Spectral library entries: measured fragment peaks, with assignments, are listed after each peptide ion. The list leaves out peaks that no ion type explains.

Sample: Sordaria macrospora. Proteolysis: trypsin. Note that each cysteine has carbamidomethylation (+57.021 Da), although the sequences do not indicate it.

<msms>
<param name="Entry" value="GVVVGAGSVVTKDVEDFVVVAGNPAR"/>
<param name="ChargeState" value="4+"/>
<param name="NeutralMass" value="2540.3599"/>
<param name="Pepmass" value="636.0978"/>
<mz>175.116 199.144 245.078 256.166 263.103 285.154 326.181 327.238 342.695 343.208 355.233 412.255 440.224 457.250 483.292 514.273 585.308 627.337 684.378 783.445 882.509 1143.594 1268.708 1512.772</mz>
<i>67 117 16 455 26 18 132 32 16 127 68 14 27 96 29 991 1000 15 856 589 68 15 18 125</i>
<ann>"y1" "internal VV" "internal ED" "b3" "internal DF" "internal VGAG" "y3-NH3" "a4" "y7++" "y3" "b4" "b5" "y4-NH3" "y4" "b6" "y5" "y6" "b8" "y7" "y8" "y9" "y23++" "b14" "b16"</ann>
</msms>
Posterior probability: 98%